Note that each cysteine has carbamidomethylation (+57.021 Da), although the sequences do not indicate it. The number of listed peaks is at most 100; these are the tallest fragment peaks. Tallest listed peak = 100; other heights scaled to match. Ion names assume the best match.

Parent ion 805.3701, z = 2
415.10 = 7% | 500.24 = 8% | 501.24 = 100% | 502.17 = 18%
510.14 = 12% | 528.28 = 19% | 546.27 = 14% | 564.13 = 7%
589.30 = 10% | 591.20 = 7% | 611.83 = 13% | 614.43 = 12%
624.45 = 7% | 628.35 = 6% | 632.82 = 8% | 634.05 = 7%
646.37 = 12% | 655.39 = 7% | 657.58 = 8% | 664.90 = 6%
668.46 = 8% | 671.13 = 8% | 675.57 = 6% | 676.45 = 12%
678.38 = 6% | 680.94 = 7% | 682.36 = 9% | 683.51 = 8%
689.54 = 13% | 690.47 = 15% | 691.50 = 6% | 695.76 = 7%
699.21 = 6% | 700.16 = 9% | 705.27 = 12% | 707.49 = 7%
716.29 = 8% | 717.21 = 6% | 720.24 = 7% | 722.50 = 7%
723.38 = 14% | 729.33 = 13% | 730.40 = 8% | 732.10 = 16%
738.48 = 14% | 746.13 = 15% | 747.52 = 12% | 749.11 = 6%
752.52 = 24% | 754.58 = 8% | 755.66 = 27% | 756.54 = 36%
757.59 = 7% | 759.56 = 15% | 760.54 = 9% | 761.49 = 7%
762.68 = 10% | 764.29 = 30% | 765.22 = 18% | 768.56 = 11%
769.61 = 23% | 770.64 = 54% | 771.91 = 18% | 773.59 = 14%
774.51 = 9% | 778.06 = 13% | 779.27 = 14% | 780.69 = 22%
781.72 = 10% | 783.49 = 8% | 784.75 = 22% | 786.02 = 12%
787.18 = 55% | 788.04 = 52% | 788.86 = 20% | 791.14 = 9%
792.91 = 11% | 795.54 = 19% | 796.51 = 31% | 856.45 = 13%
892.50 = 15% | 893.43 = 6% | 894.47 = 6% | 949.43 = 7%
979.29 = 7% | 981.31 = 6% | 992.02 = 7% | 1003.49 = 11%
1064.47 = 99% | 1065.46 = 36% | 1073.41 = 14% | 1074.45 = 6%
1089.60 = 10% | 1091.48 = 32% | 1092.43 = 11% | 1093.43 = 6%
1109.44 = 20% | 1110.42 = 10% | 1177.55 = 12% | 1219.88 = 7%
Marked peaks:
y5	501.24
y10	1064.47
y10 M+1	1065.46
b10-H2O	1091.48
precursor-H2O 2+	796.51
b10	1109.44
b5-H2O	528.28
y5 M+1	502.17
y8	892.50
b5	546.27
y7	729.33
y11	1177.55
y6	614.43
b10 M+1	1110.42
y11 2+	589.30
b7-H2O	700.16
y12 2+	632.82
b4-H2O	415.10
b9-NH3	979.29
y9	949.43
y8 M+1	893.43
Proposed peptides:
1. EDTSIN[+0.9840]GYDIPAGTR (confidence 0.98)
Modifications: deamidation on N6
Formula: C67H104N18O28
Monoisotopic mass: 1608.7267 Da
Precursor error: -0.7 ppm
Bonds covered: 8 of 14
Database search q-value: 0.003
Observed mass: 1608.726 Da
Residues whose order the peaks leave open: E1-T3, P11-R15

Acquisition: Digestion: trypsin. Acquired with CID fragmentation. Low-resolution MS/MS; allow 0.5 m/z on fragment masses.